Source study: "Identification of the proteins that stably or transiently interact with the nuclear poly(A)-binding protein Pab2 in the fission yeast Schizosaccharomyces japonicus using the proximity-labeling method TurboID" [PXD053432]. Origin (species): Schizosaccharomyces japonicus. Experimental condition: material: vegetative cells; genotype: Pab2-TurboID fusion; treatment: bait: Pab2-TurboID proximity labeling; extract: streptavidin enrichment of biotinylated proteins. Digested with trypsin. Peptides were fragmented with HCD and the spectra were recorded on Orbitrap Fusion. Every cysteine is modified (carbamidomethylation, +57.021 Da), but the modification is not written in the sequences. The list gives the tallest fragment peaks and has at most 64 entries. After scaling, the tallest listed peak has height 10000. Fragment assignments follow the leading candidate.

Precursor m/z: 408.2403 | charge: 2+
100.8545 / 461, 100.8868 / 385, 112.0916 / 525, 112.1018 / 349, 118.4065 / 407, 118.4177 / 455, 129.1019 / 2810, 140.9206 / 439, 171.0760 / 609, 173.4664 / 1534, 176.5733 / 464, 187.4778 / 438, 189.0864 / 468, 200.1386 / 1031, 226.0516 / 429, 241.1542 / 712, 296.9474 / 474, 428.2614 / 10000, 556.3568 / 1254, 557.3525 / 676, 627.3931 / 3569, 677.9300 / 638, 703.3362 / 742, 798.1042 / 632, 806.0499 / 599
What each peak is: b2-H2O = 171.08, b2 = 189.09, int AK = 200.14, y4 = 428.26, y5 = 556.36, y6 = 627.39
What it could be:
* STAKPVGR - very likely, 90%
Modifications: none; Formula: C34H62N12O11; Theoretical neutral mass: 814.4661 Da; Mass error: -0.1 ppm; Share of listed intensity explained: 56%; Bonds covered: 3 of 7; Source protein: Serpine1 like protein (oga1, B6K6P6); Residues: 171-178; Taxon: Schizosaccharomyces japonicus; Order not fixed by the main ion series: S1-T2, P5-R8